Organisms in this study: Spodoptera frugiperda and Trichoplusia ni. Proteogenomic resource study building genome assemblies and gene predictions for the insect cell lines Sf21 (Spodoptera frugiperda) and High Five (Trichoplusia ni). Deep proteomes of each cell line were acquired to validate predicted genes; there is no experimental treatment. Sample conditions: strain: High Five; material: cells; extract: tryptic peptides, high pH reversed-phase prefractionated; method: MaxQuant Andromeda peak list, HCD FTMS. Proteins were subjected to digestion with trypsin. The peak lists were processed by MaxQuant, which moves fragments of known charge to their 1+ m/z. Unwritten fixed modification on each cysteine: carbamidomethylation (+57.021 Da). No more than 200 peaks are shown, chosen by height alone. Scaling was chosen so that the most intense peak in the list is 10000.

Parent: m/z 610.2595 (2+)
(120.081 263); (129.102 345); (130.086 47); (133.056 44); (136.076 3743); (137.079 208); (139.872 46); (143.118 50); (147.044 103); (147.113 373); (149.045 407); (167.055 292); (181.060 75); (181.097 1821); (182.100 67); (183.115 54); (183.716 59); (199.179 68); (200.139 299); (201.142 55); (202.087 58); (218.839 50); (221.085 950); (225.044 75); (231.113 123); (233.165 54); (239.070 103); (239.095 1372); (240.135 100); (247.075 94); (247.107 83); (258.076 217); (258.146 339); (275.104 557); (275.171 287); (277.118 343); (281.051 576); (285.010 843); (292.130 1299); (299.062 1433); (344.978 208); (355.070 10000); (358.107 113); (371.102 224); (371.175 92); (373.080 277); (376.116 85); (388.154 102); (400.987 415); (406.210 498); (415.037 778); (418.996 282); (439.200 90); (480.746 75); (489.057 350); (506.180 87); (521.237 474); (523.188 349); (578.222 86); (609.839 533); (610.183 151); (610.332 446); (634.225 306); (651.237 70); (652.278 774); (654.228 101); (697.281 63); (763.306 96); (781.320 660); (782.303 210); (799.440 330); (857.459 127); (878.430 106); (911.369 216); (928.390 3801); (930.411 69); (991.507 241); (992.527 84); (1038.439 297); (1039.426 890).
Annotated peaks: y1 (147.11), y2 (275.17), y3 (406.21), y4 (521.24), y5 (652.28), y6 (781.32), y7 (928.39), b2 (292.13), b3 (439.20), y1-H2O (129.10), y1-NH3 (130.09), y2-NH3 (258.15), y6-H2O (763.31), y7-NH3 (911.37), y8-H2O (1038.44), y8-NH3 (1039.43), b2-NH3 (275.10), int. EMD-H2O (358.11), int. EMD (376.12), int. FEMD (523.19), imm. F (120.08), imm. Y (136.08), imm. Y+i (137.08)
Best candidate: YQFEMDMQK - 99%
Mods: none
Chemical formula: C53H78N12O17S2
Theoretical neutral mass: 1218.5049 Da
Mass error: -0.4 ppm
Explained intensity: 38%
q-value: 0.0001
Neutral mass: 1218.504 Da